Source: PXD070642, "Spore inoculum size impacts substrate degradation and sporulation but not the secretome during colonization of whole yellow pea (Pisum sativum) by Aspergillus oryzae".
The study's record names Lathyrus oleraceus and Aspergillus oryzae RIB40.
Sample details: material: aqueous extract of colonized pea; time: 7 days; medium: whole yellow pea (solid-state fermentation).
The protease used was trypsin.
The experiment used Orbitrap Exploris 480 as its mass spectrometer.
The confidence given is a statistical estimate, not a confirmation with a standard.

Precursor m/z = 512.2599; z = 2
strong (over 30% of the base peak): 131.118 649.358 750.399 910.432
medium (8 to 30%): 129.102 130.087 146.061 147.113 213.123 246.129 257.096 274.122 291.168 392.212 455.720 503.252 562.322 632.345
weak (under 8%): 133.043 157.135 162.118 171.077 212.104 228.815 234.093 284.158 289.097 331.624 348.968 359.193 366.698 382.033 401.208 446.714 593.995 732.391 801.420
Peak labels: 129.102 is y1-H2O; 130.087 is y1-NH3; 133.043 is immonium C(cam); 147.113 is y1; 246.129 is a2; 274.122 is b2; 291.168 is y3; 359.193 is int TSGL; 366.698 is y8-H2O(2+); 392.212 is y4; 446.714 is y9-H2O(2+); 455.720 is y9(2+); 503.252 is precursor-H2O(2+); 562.322 is y6; 649.358 is y7; 732.391 is y8-H2O; 750.399 is y8; 910.432 is y9
Match: IC(cam)TSGLTSGK (confidence 99%)
Calculated mass: 1022.5066 Da
Intensity explained: 67%
Bond coverage: 7 of 9
Protein match: DNA, SC003 (AO090003000833, Q2UKF1)
Location: 159-168
Protein's organism: Aspergillus oryzae
Observed mass: 1022.505 Da
Specificity: one end was not made by the enzyme